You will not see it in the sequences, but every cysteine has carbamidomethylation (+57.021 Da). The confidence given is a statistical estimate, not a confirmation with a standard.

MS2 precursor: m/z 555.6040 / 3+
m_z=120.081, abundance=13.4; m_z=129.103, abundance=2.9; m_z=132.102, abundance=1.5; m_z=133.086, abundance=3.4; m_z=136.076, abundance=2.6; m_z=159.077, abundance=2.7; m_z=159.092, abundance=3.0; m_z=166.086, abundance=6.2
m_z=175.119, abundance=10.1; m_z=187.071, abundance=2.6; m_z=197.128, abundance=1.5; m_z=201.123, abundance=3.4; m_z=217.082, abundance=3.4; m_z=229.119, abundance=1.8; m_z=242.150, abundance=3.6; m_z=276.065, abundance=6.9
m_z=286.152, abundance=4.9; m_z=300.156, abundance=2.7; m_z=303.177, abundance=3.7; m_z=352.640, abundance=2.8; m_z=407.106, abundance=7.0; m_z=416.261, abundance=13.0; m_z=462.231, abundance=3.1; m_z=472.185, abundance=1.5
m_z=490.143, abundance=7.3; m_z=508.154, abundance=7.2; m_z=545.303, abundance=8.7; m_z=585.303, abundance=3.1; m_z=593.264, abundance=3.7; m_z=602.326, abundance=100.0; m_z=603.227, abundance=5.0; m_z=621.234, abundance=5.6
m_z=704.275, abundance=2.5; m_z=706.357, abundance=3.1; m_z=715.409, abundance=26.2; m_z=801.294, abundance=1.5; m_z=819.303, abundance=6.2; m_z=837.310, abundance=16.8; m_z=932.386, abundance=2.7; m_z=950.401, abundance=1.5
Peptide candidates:
- CDMTLTDLLGELQR [very strong, 99%]
Modified residues: only the fixed ones
Molecular formula: C68H117N19O25S2
Calculated mass: 1663.7909 Da
Error: -0.5 ppm
Protein match: Protein transport protein SEC23 (NEMVEDRAFT_v1g187740, A7SB00)
Neutral mass: 1663.790 Da
Annotated peaks: 159.08 -> internal GE-CO, 175.12 -> y1, 187.07 -> internal GE, 201.12 -> internal DL-CO, 217.08 -> internal TD, 229.12 -> internal DL, 242.15 -> internal LQ, 276.07 -> b2, 286.15 -> y2-NH3, 300.16 -> internal LGE, 303.18 -> y2, 407.11 -> b3, 416.26 -> y3, 490.14 -> b4-H2O, 508.15 -> b4, 545.30 -> y4, 585.30 -> y5-NH3, 602.33 -> y5, 603.23 -> b5-H2O, 621.23 -> b5, 704.28 -> b6-H2O, 715.41 -> y6, 819.30 -> b7-H2O, 837.31 -> b7, 932.39 -> b8-H2O, 950.40 -> b8

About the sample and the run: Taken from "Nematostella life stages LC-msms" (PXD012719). The sample was obtained from Nematostella vectensis. The digest was prepared with trypsin. MS/MS acquired on Q Exactive. Fragment peaks have been charge-reduced to 1+ wherever their charge could be determined.